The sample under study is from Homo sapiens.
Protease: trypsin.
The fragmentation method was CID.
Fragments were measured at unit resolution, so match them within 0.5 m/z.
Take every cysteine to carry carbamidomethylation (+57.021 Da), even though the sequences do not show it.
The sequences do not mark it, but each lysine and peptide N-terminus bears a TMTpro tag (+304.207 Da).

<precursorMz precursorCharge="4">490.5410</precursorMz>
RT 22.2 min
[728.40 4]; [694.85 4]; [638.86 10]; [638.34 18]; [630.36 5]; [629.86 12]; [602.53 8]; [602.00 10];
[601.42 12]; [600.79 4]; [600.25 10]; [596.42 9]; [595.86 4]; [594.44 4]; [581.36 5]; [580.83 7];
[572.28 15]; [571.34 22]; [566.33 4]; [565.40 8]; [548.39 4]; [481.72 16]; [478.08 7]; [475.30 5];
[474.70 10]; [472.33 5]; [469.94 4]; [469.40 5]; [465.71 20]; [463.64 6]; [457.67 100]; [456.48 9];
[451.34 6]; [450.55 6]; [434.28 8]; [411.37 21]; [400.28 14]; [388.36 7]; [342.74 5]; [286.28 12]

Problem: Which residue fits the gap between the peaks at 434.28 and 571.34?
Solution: The gap equals 137.06 and corresponds to histidine (H), which has a residue mass of 137.06.

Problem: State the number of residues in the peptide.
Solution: 8 amino acid residues.

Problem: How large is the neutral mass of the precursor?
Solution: Evaluating 4 × (m/z − 1.00728) gives 1958.135 Da.

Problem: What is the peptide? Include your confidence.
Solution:
- EHIDKYKN | 99%

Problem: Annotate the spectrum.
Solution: {"565.40": "y2", "728.40": "y3", "580.83": "y4++", "638.34": "y5++", "694.85": "y6++", "434.28": "b1", "571.34": "b2", "286.28": "b2++", "342.74": "b3++", "400.28": "b4++", "411.37": "b5+++", "548.39": "y2-NH3", "457.67": "y6-H2O+++", "566.33": "y2 13C"}

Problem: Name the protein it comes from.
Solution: Medium-chain specific acyl-CoA dehydrogenase, mitochondrial (ACADM, P11310), residues 414 to 421.

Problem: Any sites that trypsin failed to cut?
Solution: 2 missed: after K5 and K7.

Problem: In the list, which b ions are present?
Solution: b1, b2, b3, b4 and b5.